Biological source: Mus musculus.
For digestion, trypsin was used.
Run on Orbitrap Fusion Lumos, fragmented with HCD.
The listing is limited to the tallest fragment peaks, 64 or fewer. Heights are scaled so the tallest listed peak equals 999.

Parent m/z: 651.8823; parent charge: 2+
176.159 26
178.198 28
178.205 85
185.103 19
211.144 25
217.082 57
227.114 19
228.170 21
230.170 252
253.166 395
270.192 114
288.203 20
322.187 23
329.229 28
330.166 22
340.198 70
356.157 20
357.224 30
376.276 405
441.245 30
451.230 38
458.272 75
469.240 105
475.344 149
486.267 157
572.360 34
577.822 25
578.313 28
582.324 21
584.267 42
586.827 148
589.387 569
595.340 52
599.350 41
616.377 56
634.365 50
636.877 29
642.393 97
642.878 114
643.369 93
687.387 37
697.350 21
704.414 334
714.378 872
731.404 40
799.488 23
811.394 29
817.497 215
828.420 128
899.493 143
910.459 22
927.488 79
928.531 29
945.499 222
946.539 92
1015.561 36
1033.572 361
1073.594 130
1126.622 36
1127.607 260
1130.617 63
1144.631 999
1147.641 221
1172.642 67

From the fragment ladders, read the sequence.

Taking the precursor at m/z 651.8823 with its charge of 2+, we get a neutral mass of 1301.750 Da.

y series, C-terminal end first, starting from the mass of water plus a proton (19.018):
y1 376.276: +357.258 = K(+229.16)
y2 475.344: +99.068 = V
y3 589.387: +114.043 = N
y4 704.414: +115.027 = D
y5 817.497: +113.083 = L/I
y6 946.539: +129.042 = E
y7 1033.572: +87.033 = S
Between the last y ion and the whole peptide (MH+): 269.19 = a gap, perhaps L/I + R

b ions: N-terminus first, starting mass one proton (1.007):
b2 270.192: +269.185 = a gap, perhaps L/I + R
b3 357.224: +87.032 = S
b4 486.267: +129.043 = E
b5 599.350: +113.083 = L/I
b6 714.378: +115.028 = D
b7 828.420: +114.042 = N
b8 927.488: +99.068 = V
(MH+ - H2O) less the final b ion: 357.26 = K(+229.16)

These singly charged ions give only part of the sequence: {269.185}SELDNVK[+229.1629]. L is written for L/I.

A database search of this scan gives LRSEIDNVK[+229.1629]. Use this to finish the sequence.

The gap of 269.185 is LR, calculated 269.185.
The whole peptide comes to 1301.751 Da, against 1301.750 measured.

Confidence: 0.99
Interpreted peaks:
217.082	SE internal
230.170	intact tag
253.166	b2-NH3
270.192	b2
329.229	a3
330.166	SEI internal
340.198	b3-NH3
357.224	b3
376.276	y1
458.272	a4
469.240	b4-NH3
475.344	y2
486.267	b4
572.360	y3-NH3
582.324	b5-NH3
586.827	y8-NH3²⁺
589.387	y3
595.340	y8²⁺
599.350	b5
642.878	parent-H2O²⁺
643.369	parent-NH3²⁺
687.387	y4-NH3
697.350	b6-NH3
704.414	y4
714.378	b6
799.488	y5-H2O
811.394	b7-NH3
817.497	y5
828.420	b7
899.493	a8
910.459	b8-NH3
927.488	b8
928.531	y6-H2O
946.539	y6
1015.561	y7-H2O
1033.572	y7
1172.642	y8-NH3